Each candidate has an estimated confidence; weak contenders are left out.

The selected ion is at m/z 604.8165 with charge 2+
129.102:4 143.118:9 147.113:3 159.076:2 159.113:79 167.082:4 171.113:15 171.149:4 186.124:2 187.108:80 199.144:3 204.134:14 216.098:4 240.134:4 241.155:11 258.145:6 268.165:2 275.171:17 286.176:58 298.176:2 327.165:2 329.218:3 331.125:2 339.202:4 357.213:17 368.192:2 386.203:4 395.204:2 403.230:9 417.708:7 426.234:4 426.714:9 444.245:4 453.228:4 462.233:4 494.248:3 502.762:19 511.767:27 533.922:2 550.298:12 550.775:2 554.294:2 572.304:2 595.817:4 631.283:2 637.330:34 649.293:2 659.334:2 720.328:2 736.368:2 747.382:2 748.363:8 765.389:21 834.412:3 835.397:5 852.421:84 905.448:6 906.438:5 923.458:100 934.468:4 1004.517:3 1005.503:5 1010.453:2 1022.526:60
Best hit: SVVASQSFQAGK
Chance of being right: 99%
PTMs: none | Calculated monoisotopic mass: 1207.6197 Da | Share of listed intensity explained: 94% | Observed mass: 1207.618 Da | Order taken from the database: S1-V2
Fragment matches:
923.458	y9
852.421	y8
187.108	b2
159.113	a2
1022.526	y10
286.176	b3
637.330	y6
511.767	y10²⁺
765.389	y7
502.762	y10-H2O²⁺
275.171	y3
357.213	b4
171.113	internal VA
204.134	y2
550.298	y5
426.714	y8²⁺
143.118	internal VA-CO
403.230	y4
748.363	y7-NH3
417.708	y8-H2O²⁺
258.145	y3-NH3
905.448	y9-H2O
906.438	y9-NH3
835.397	y8-NH3
1005.503	b10
444.245	b5
386.203	y4-NH3
462.233	y9²⁺
129.102	y1-H2O
934.468	b9
216.098	internal SQ
453.228	y9-H2O²⁺
426.234	b5-H2O
339.202	b4-H2O
171.149	internal VV-CO
595.817	precursor-H2O²⁺
147.113	y1
834.412	y8-H2O
1004.517	y10-H2O
329.218	a4
199.144	internal VV
554.294	b6-H2O
268.165	b3-H2O
186.124	y2-H2O
159.076	internal AS
747.382	y7-H2O
572.304	b6
659.334	b7

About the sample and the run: Conditions of this sample: run type: standard. Fragmentation = HCD. Sample: chemically synthesised peptides.